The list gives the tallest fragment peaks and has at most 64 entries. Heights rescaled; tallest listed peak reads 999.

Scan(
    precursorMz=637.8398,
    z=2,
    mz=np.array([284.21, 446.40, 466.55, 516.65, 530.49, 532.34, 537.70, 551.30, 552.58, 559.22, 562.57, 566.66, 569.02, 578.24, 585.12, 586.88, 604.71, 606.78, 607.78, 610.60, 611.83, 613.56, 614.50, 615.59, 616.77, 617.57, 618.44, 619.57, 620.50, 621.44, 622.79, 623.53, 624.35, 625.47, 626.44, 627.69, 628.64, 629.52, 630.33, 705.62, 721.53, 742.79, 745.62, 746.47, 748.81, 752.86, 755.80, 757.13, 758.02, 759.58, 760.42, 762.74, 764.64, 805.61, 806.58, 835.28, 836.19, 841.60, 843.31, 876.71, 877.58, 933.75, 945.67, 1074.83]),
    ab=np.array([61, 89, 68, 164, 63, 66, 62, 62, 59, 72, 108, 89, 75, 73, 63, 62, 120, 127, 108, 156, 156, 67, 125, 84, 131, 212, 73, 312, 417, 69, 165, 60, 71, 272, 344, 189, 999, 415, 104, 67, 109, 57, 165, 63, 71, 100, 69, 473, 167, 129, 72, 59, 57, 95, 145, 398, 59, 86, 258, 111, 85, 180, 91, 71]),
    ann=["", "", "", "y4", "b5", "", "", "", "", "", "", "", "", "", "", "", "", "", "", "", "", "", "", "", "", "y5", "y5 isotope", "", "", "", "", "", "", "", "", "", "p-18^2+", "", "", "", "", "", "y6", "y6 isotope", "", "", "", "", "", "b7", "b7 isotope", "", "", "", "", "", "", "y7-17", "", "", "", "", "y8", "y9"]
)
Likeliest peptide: SLESLQTNVQR
Confidence: 95%
Next best: -
PTMs: none
Formula: C52H91N17O20
Calculated monoisotopic mass: 1273.6626 Da
Bonds covered: 5 of 10
Observed mass: 1273.665 Da
Stretches of unproven order: S1-L2, S4-L5, N8-R11

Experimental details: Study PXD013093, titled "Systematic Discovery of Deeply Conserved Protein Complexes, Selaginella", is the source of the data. The sample derives from Selaginella moellendorffii. Sample details: run type: fraction series; material: green tissue; extract: native protein extract, size exclusion chromatography; fraction: SEC fraction 05. Protease used: trypsin. MS used: Orbitrap Fusion Lumos. Fragment m/z values are accurate only to about 0.5.